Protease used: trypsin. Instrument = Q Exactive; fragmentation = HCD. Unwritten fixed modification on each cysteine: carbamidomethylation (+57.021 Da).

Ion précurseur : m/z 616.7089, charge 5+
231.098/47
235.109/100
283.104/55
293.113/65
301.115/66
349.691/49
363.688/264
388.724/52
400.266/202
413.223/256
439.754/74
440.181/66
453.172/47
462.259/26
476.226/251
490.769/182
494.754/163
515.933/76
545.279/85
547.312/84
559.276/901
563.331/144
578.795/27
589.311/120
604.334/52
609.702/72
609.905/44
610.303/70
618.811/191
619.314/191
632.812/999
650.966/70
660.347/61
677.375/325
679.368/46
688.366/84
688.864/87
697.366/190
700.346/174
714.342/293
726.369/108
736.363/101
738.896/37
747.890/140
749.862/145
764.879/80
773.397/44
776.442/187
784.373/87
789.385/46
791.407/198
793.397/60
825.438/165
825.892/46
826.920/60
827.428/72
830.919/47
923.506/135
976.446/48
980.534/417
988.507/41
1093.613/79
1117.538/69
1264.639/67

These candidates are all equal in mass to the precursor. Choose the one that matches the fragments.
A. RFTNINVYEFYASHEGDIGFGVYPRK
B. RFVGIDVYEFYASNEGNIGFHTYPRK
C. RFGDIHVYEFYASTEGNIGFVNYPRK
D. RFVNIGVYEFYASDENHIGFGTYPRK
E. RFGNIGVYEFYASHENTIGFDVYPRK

C, RFGDIHVYEFYASTEGNIGFVNYPRK.

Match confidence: 0.99
Ions assigned:
- 231.098: internal TE
- 235.109: internal YA
- 283.104: internal EGN-H2O
- 293.113: internal YE
- 301.115: internal EGN
- 363.688: b(6)++
- 388.724: y(6)++
- 400.266: y(3)
- 413.223: b(7)++
- 440.181: internal YEF
- 462.259: y(7)++
- 476.226: b(4)
- 490.769: y(8)++
- 494.754: b(8)++
- 547.312: y(9)++
- 559.276: b(9)++
- 563.331: y(4)
- 589.311: b(5)
- 604.334: y(10)++
- 632.812: b(10)++
- 660.347: y(5)-NH3
- 677.375: y(5)
- 688.366: y(12)-H2O++
- 688.864: y(12)-H2O++ isotope
- 697.366: y(12)++
- 714.342: b(11)++
- 726.369: b(6)
- 747.890: y(13)++
- 749.862: b(12)++
- 776.442: y(6)
- 784.373: b(13)-H2O++
- 791.407: y(14)++
- 825.438: b(7)
- 826.920: y(15)++
- 827.428: y(15)++ isotope
- 923.506: y(7)
- 980.534: y(8)
- 988.507: b(8)
- 1093.613: y(9)
- 1117.538: b(9)